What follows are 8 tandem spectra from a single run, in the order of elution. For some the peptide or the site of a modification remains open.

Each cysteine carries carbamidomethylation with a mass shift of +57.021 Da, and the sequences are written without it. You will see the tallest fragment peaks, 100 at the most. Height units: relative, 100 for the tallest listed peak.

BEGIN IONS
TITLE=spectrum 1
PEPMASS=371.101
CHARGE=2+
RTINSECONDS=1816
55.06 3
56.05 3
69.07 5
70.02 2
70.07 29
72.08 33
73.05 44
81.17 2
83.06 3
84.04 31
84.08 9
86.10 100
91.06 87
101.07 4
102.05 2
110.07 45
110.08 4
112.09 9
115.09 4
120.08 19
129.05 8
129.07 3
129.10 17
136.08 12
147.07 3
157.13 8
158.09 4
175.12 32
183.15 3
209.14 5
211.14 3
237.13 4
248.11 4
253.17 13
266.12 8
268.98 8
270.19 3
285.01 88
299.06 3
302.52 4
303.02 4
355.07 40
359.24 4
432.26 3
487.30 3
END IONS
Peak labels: -
Possible peptides: unassigned

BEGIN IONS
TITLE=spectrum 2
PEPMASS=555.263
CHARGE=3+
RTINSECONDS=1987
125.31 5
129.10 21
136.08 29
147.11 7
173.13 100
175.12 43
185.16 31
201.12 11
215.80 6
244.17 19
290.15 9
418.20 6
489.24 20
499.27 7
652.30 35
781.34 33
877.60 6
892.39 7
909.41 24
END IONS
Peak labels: -
Possible peptides: not identified

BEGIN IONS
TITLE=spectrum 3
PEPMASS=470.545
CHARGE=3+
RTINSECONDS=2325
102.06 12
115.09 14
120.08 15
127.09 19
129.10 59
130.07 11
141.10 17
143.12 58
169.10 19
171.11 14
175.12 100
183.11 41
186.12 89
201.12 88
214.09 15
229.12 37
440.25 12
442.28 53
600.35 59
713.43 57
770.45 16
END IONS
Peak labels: -
Possible peptides: no reliable match

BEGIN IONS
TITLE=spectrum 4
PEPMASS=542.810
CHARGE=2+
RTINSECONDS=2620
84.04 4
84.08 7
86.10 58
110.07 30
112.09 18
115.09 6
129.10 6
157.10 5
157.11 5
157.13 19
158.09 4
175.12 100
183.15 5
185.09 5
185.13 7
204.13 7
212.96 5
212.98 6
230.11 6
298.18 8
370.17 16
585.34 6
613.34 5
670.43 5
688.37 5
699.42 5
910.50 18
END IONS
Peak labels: 175.12 y1 | 688.37 y7 | 185.09 b2 | 298.18 b3 | 910.50 b10 | 157.11 y1-H2O | 158.09 y1-NH3 | 613.34 y6-H2O | 157.10 a2 | 84.04 immonium Q-NH3 | 86.10 immonium L/I | 112.09 immonium R-NH3
Possible peptides:
1. SPLVGIGQSAR, 0.35
2. RLEVSLPDR, 0.25

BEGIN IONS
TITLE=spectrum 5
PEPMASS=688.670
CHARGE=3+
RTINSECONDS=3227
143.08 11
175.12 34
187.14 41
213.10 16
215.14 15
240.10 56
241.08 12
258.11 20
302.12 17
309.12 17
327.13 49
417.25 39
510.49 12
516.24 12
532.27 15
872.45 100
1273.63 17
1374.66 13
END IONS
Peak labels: 175.12 y1 | 417.25 y3 | 532.27 y4 | 872.45 y7 | 1273.63 y12 | 258.11 b2 | 240.10 b2-H2O | 241.08 b2-NH3 | 327.13 b3-H2O | 187.14 int. TI-CO | 215.14 int. TI
Possible peptides:
1. EQSMTITGGSSLPKDDIER, 0.90
Explained intensity: 80%
Bonds covered: 6 of 18

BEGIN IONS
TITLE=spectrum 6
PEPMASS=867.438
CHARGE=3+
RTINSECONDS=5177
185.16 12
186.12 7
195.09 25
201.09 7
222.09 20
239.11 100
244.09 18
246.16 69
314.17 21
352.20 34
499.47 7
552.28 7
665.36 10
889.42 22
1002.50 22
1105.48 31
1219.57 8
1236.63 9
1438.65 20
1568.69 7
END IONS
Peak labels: -
Possible peptides: no peptide assigned

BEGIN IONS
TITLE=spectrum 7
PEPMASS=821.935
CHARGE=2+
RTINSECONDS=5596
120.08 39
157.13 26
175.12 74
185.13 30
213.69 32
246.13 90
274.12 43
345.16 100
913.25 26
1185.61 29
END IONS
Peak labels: 175.12 y1 | 1185.61 y13 | 274.12 b2 | 345.16 b3 | 246.13 a2 | 157.13 int. LA-CO | 185.13 int. LA
Possible peptides:
1. CLALGDGAVALGDAIAR, 0.65

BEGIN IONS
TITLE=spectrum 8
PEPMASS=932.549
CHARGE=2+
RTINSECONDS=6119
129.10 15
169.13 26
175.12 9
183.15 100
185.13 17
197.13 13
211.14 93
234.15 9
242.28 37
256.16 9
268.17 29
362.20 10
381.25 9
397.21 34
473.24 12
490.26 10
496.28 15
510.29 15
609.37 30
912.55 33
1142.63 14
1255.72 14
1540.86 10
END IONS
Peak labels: 234.15 y2 | 362.20 y4 | 490.26 y5 | 912.55 y9 | 1142.63 y11 | 1255.72 y12 | 1540.86 y15 | 211.14 b2 | 381.25 b4 | 510.29 b5 | 609.37 b6 | 129.10 y1-H2O | 473.24 y5-NH3 | 183.15 a2 | 268.17 int. PIG | 397.21 int. PIGE | 496.28 int. PIGEV
Possible peptides:
1. LPIGEVITEPLLVQGASK, 0.90
Explained intensity: 80%
Bonds covered: 10 of 17

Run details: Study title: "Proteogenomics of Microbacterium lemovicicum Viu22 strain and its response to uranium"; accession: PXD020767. Species of origin: Microbacterium sp. LEw-1055. The sample: strain: Viu22. Enzyme used for proteolysis: trypsin. Analysis was carried out on Q Exactive HF.